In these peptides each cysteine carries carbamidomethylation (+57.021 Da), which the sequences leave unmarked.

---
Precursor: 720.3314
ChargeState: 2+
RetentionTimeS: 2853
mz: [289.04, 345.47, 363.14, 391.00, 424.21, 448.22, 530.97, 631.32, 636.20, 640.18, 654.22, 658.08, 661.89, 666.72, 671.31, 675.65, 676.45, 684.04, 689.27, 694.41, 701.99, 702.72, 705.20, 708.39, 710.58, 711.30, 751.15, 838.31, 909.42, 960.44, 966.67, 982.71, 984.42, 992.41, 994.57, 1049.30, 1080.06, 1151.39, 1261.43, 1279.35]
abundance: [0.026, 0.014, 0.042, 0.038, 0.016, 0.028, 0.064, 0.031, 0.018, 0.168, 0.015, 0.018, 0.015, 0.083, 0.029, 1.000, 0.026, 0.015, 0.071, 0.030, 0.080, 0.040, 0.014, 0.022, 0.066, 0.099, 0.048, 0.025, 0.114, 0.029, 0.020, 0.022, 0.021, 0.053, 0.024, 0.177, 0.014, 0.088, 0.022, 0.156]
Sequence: GIGYGPGSGYGGGAGAAA
Reliability: confident, 99%
PTMs: none | Precursor error: +0.4 ppm | Share of listed intensity explained: 38% | Cleavages seen: 7 of 17 | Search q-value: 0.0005 | Protein: Major ampullate spidroin 3B variant 1 (MaSp3B1, A0A8X6QY90) | Organism: Nephila pilipes | Order not shown by the fragments: G1-Y4, P6-G7, G9-Y10, G11-A14, G15-A16
Marked peaks: [(289.04, "y4"), (530.97, "y8"), (751.15, "y10"), (838.31, "y11"), (992.41, "y13"), (1049.30, "y14"), (391.00, "b4"), (448.22, "b5"), (689.27, "b8"), (909.42, "b10"), (1151.39, "b14"), (1279.35, "b16"), (671.31, "b8-H2O"), (1261.43, "b16-H2O"), (363.14, "a4"), (711.30, "precursor-H2O^2")]

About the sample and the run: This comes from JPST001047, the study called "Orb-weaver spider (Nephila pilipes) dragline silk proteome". The sample was prepared from Nephila pilipes. The sample: material: dragline silk. The enzyme used for digestion was trypsin. The experiment used LTQ Orbitrap as its mass spectrometer. Fragment masses are of low resolution, good to about 0.5 m/z.